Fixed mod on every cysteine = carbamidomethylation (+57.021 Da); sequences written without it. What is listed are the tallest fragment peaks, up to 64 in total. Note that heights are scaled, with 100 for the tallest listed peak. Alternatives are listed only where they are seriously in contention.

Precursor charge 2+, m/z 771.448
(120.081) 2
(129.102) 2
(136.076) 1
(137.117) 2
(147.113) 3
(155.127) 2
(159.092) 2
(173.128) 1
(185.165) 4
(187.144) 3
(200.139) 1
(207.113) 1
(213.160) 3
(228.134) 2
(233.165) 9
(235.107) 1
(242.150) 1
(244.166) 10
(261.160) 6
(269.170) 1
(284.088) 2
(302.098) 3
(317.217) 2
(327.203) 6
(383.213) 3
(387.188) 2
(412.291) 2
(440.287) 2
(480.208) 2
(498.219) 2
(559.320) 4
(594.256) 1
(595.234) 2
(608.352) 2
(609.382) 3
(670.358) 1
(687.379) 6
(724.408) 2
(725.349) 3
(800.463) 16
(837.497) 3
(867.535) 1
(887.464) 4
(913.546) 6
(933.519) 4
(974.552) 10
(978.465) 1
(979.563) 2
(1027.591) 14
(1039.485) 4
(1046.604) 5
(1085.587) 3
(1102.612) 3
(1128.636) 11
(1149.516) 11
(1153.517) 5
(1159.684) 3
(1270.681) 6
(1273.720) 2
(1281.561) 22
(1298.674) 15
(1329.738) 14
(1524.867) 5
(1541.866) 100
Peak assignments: 155.127 y1 +K[Label:13C(6)15N(2)], 269.170 y2 +N, 383.213 y3 +N, 609.382 y5 +LL, 724.408 y6 +D, 837.497 y7 +L, 974.552 y8 +H, 1102.612 y9 +Q, 608.352 y10^2 +L, 1329.738 y11 +N, 213.160 b2 +LV, 327.203 b3 +N, 440.287 b4 +L, 933.519 b8, 1046.604 b9 +L, 1159.684 b10 +L, 1273.720 b11 +N, 137.117 y1-H2O, 1085.587 y9-NH3, 185.165 a2, 412.291 a4
Possible peptides:
1. LVNLQHLDLLNNK[Label:13C(6)15N(2)] [99%]
Modified residues: a heavy SILAC label on K13
Formula: C62[13C]6H116N18[15N]2O20
Calculated monoisotopic mass: 1540.8817 Da
Bonds covered: 11 of 12
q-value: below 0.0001
Protein's organism: Homo sapiens
Neutral mass: 1540.881 Da

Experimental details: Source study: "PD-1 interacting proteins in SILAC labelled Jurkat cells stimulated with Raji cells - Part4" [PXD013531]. This one is from Homo sapiens. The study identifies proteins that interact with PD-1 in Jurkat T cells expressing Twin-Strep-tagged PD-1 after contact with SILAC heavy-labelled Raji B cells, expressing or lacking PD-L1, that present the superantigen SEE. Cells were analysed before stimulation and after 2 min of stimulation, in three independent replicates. The protease here was trypsin. These spectra were measured on Orbitrap Fusion Lumos. Where isotope peaks gave a fragment's charge, it was converted to its singly charged m/z.